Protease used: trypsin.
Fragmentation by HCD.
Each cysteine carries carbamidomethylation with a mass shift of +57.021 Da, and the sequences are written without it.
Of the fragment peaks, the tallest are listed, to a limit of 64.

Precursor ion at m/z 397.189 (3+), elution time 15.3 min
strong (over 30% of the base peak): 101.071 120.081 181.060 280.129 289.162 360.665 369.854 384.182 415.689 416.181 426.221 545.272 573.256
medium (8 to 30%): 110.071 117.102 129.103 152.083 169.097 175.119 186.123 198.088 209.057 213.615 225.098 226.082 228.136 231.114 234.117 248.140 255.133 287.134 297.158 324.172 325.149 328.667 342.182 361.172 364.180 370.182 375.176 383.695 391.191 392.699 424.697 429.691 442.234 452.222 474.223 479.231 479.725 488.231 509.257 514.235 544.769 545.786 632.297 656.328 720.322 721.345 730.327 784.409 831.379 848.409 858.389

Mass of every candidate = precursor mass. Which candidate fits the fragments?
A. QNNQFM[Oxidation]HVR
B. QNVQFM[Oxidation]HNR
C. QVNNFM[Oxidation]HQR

B fits best. Tally of matched b and y ions: 2 for A, 11 for B and 4 for C.

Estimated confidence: 99%
Ion assignments:
416.181  y6-NH3++
426.221  y3+
101.071  a1+
289.162  y2+
360.665  y5++
120.081  immonium F
573.256  y4+
720.322  y5+
226.082  b2-NH3+
509.257  y4-CH4SO+
325.149  b3-NH3+
328.667  y5-CH4SO++
110.071  immonium H
656.328  y5-CH4SO+
452.222  b4-H2O+
424.697  y6++
175.119  y1+
255.133  y4-CH4SO++
474.223  y7++
213.615  y3++
287.134  y4++
391.191  precursor-H2O+++
342.182  b3+
392.699  y6-CH4SO++
228.136  int. VQ
225.098  b2-H2O+
324.172  b3-H2O+
442.234  y7-CH4SO++